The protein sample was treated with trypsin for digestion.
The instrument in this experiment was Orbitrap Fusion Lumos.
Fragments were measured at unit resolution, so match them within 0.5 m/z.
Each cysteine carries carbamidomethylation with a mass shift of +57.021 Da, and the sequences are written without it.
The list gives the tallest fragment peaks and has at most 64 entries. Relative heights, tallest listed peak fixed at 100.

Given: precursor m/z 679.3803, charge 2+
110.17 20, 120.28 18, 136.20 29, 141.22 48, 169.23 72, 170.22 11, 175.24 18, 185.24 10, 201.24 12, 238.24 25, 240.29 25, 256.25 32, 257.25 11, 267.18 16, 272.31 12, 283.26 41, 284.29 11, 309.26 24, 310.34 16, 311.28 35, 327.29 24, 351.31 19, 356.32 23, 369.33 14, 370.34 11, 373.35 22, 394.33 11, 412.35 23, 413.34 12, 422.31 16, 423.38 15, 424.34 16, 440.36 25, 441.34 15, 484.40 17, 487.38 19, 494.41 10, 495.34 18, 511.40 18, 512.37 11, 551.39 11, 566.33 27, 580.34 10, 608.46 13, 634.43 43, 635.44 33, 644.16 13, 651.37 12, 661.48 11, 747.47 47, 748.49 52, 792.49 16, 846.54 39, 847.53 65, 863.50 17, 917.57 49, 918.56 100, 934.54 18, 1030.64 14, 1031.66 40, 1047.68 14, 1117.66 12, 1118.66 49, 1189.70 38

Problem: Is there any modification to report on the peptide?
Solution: No, there is none to report.

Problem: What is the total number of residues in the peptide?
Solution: 13 amino acid residues.

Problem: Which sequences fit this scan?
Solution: YFLAAGAIGALYK - 0.99

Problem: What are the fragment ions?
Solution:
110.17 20 ?, 120.28 18 immonium F, 136.20 29 ?, 141.22 48 ?, 169.23 72 ?, 170.22 11 ?, 175.24 18 ?, 185.24 10 ?, 201.24 12 ?, 238.24 25 ?, 240.29 25 ?, 256.25 32 ?, 257.25 11 ?, 267.18 16 ?, 272.31 12 ?, 283.26 41 a(2), 284.29 11 ?, 309.26 24 ?, 310.34 16 ?, 311.28 35 b(2), 327.29 24 ?, 351.31 19 ?, 356.32 23 ?, 369.33 14 ?, 370.34 11 ?, 373.35 22 ?, 394.33 11 ?, 412.35 23 ?, 413.34 12 ?, 422.31 16 ?, 423.38 15 ?, 424.34 16 b(3), 440.36 25 ?, 441.34 15 ?, 484.40 17 ?, 487.38 19 ?, 494.41 10 y(4), 495.34 18 b(4), 511.40 18 ?, 512.37 11 ?, 551.39 11 y(5), 566.33 27 b(5), 580.34 10 ?, 608.46 13 ?, 634.43 43 ?, 635.44 33 ?, 644.16 13 ?, 651.37 12 ?, 661.48 11 ?, 747.47 47 ?, 748.49 52 ?, 792.49 16 y(8), 846.54 39 b(9)-H2O or y(9)-NH3, 847.53 65 ?, 863.50 17 y(9), 917.57 49 b(10)-H2O or y(10)-NH3, 918.56 100 ?, 934.54 18 y(10), 1030.64 14 b(11)-H2O or y(11)-NH3, 1031.66 40 ?, 1047.68 14 y(11), 1117.66 12 ?, 1118.66 49 ?, 1189.70 38 ?

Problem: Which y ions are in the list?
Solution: y4, y5, y8, y9, y10 and y11.

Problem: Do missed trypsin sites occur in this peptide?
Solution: No missed sites.

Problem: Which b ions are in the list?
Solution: b2, b3, b4 and b5.